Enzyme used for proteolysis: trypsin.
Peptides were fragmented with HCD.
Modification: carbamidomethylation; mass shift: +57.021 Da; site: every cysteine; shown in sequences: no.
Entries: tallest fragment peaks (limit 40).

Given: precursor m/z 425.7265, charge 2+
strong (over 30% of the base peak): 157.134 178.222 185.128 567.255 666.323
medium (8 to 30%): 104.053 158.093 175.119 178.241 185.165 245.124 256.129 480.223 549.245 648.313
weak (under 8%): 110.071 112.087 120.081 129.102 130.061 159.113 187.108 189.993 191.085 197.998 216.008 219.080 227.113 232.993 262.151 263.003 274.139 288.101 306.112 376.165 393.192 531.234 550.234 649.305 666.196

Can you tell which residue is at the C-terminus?
Arginine, symbol R.

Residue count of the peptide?
The peptide is 8 residues long.

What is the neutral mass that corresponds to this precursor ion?
849.438 Da, found by subtracting 1.00728 from the m/z and multiplying the difference by 2.

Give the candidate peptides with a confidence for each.
ALVSSMSR
ID confidence: 99%

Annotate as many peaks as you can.
175.12: y(1); 262.15: y(2); 393.19: y(3); 480.22: y(4); 567.26: y(5); 666.32: y(6); 185.13: b(2); 158.09: y(1)-NH3; 245.12: y(2)-NH3; 376.17: y(3)-NH3; 549.25: y(5)-H2O; 550.23: y(5)-NH3; 648.31: y(6)-H2O; 157.13: a(2); 159.11: internal VS-CO; 187.11: internal VS; 191.09: internal SM-CO; 219.08: internal SM; 256.13: internal VSS-H2O; 274.14: internal VSS; 288.10: internal SSM-H2O; 306.11: internal SSM; 104.05: immonium M; 112.09: immonium R-NH3